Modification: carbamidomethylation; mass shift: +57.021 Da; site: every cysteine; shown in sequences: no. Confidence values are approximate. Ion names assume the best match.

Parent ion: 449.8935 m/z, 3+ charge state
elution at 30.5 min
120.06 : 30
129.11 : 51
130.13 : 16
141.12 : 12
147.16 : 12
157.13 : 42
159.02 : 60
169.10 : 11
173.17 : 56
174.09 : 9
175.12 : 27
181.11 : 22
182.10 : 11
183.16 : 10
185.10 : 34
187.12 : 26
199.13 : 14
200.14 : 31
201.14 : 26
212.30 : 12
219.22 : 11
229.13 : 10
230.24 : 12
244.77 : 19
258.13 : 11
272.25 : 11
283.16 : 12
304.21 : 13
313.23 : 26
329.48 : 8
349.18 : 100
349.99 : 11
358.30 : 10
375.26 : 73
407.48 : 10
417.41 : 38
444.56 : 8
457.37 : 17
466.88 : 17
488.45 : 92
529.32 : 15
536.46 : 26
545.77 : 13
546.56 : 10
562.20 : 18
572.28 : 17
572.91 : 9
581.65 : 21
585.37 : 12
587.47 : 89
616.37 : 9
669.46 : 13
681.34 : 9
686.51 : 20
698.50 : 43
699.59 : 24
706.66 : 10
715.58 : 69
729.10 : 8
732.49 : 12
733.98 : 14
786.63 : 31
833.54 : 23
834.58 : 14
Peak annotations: y_1 +R at 175.12, y_2 +P at 272.25, y_4 +GK at 457.37, y_5 +D at 572.28, y_6 +N at 686.51, y_7 +F at 833.54, y_7++ at 417.41, y_8++ +V at 466.88, y_10++ +GT at 545.77, y_11++ +A at 581.65, b_2 +DA at 187.12, b_3 +A at 258.13, b_12++ at 587.47, y_1-H2O at 157.13, b_2-H2O at 169.10, a_2 at 159.02, a_3 at 230.24, F immonium at 120.06, y_7 iso1 at 834.58
Top candidate: DAAGTVFNDGKPR - 0.99
Elemental formula: C57H90N18O20 | Calculated monoisotopic mass: 1346.6579 Da | Precursor error: +0.6 ppm | Explained intensity: 32% | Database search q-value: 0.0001 | Measured neutral mass: 1346.659 Da

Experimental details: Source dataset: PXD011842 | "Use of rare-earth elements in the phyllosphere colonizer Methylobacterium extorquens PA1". Organism: Methylorubrum extorquens PA1. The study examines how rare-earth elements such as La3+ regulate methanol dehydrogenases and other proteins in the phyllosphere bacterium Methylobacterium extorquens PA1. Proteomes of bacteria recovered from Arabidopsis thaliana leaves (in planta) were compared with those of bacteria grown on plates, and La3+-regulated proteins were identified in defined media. The sample: strain: PA1; material: bacterial cells. Proteolysis: trypsin. These are HCD spectra acquired on Orbitrap Fusion. MS2 resolution: low (0.5 m/z tolerance).